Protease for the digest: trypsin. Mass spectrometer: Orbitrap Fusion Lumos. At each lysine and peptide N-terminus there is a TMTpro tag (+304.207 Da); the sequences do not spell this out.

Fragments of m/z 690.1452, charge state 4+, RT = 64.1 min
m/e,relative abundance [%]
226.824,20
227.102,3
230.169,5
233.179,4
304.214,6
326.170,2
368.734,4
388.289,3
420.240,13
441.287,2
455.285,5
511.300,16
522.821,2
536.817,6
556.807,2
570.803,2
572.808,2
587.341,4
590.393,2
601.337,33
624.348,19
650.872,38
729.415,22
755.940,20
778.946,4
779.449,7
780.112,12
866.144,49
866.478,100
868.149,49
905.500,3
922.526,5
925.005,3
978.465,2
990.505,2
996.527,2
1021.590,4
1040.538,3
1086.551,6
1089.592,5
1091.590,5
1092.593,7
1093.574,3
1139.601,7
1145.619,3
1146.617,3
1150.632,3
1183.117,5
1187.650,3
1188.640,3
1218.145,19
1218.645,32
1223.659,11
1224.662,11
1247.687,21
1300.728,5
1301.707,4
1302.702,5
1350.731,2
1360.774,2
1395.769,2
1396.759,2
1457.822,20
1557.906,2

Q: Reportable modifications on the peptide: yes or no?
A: No reportable modification.

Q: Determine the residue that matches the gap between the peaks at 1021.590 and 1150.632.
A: The gap equals 129.042 and corresponds to glutamate (E), which has a residue mass of 129.043.

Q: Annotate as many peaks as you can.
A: 304.214 y(2)++, 368.734 y(3)++, 922.526 y(5), 1021.590 y(6), 511.300 y(6)++, 1150.632 y(7), 1247.687 y(8), 624.348 y(8)++, 1360.774 y(9), 1457.822 y(10), 729.415 y(10)++, 778.946 y(11)++, 925.005 y(13)++, 780.112 y(15)+++, 420.240 b(1), 455.285 b(3)++, 536.817 b(4)++, 601.337 b(5)++, 1300.728 b(6), 650.872 b(6)++, 755.940 b(8)++, 590.393 y(2)-NH3, 905.500 y(5)-NH3, 326.170 internal-EVP, 779.449 y(11)++ isotope

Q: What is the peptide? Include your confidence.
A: DGKYEVPLPEVGEEKR (very high, 99%)

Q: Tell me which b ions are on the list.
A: b1, b3, b4, b5, b6 and b8.